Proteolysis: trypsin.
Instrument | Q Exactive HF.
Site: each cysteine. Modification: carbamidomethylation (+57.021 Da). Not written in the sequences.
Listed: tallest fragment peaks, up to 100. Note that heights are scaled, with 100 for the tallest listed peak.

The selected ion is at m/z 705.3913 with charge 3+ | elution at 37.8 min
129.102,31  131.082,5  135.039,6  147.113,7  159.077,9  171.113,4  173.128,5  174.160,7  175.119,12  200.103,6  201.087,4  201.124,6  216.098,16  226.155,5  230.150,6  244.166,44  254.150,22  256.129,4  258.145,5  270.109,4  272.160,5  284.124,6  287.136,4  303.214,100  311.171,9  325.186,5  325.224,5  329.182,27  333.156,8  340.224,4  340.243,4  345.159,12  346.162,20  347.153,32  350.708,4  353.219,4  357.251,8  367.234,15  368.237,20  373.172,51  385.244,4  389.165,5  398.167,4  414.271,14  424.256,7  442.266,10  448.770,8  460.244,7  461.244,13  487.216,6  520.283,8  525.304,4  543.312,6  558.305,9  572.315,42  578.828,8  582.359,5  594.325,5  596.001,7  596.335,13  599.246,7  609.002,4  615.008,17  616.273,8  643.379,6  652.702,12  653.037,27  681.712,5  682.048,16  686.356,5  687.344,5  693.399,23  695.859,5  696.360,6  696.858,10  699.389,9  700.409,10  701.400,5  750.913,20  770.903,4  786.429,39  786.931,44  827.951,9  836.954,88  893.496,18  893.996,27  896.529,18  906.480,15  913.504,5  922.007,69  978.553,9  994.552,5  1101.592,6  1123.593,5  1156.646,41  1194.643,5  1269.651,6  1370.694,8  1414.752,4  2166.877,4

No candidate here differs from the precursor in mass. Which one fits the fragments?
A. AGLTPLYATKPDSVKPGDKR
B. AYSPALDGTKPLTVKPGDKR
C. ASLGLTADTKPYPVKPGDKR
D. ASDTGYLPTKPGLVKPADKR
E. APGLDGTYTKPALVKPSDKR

Selected: C, ASLGLTADTKPYPVKPGDKR. Per candidate, the matched b and y ions number 7 for A, 7 for B, 23 for C, 5 for D and 3 for E.

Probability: 0.99
Ions assigned: 303.21 y2; 836.95 y15^2+; 922.01 y17^2+; 244.17 a3; 786.93 y14^2+ iso1; 572.32 y5; 1156.65 y10; 786.43 y14^2+; 329.18 b4; 894.00 y16^2+ iso1; 653.04 y18^3+ iso1; 693.40 y12^2+; 254.15 b3-H2O; 750.91 y13^2+; 893.50 y16^2+; 896.53 y8; 615.01 y17^3+; 906.48 b18^2+; 414.27 a5; 596.34 b7-H2O; 652.70 y18^3+; 175.12 y1; 700.41 y6; 442.27 b5; 978.55 y18^2+; 827.95 y15-H2O^2+; 159.08 b2; 311.17 b4-H2O; 699.39 prec-H2O^3+; 578.83 y10^2+; 448.77 y8^2+; 424.26 b5-H2O; 543.31 b6; 230.15 int. TK; 201.12 int. SL; 272.16 b3; 258.15 int. SLG; 389.17 int. TADT; 325.22 int. PVK; 594.33 int. PVKPGD; 131.08 a2; 226.16 int. KP; 173.13 int. SL-CO; 681.71 y19^3+; 525.30 b6-H2O; 270.11 int. PGD; 1414.75 b14; 350.71 y6^2+; 171.11 int. LG; 385.24 int. LGLT